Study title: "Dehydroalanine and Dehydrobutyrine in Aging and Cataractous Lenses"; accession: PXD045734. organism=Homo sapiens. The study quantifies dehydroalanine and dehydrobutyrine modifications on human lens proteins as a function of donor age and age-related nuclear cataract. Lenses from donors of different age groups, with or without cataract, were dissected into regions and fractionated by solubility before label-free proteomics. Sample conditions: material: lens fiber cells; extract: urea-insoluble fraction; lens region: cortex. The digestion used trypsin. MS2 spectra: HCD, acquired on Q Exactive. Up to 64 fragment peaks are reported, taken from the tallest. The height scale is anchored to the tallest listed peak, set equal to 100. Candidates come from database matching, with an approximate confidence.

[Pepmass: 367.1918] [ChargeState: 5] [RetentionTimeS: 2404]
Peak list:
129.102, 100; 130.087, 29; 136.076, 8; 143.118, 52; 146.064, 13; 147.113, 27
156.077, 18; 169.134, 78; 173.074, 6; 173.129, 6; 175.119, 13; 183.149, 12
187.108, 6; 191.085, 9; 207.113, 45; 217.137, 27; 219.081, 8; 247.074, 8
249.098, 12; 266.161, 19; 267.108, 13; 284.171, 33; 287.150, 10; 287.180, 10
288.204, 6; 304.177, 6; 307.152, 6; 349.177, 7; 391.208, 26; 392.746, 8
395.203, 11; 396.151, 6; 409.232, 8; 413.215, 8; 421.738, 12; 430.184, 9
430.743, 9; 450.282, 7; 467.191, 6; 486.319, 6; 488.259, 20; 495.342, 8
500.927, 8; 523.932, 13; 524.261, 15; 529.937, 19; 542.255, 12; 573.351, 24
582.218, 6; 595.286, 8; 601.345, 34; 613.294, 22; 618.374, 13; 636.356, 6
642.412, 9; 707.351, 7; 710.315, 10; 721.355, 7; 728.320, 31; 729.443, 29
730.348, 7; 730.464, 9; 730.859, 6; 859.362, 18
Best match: LMSFRPIKMDAQ(+0.98)EHK 99%
Molecular formula: C80H130N22O23S2; Error: +5.7 ppm; Cleavages seen: 9 of 14; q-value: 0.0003; Source protein: Beta-crystallin B1 (CRYBB1, P53674); Position in protein: 136-150; Species: Homo sapiens
Peak labels: y1 147.113; y2 284.171; y3 413.215; y3(2+) 207.113; y4 542.255; y5 613.294; y5(2+) 307.152; y6 728.320; y7 859.362; y7(2+) 430.184; y12(3+) 500.927; y13(3+) 529.937; y1-H2O 129.102; y1-NH3 130.087; y2-H2O 266.161; y3-H2O 395.203; y5-H2O 595.286; y6-H2O 710.315; a2 217.137; int(SFR) 391.208; int(Q(+0.98)EH) 396.151; int(AQ(+0.98)EH) 467.191; int(SFRP) 488.259; int(RPIK) 495.342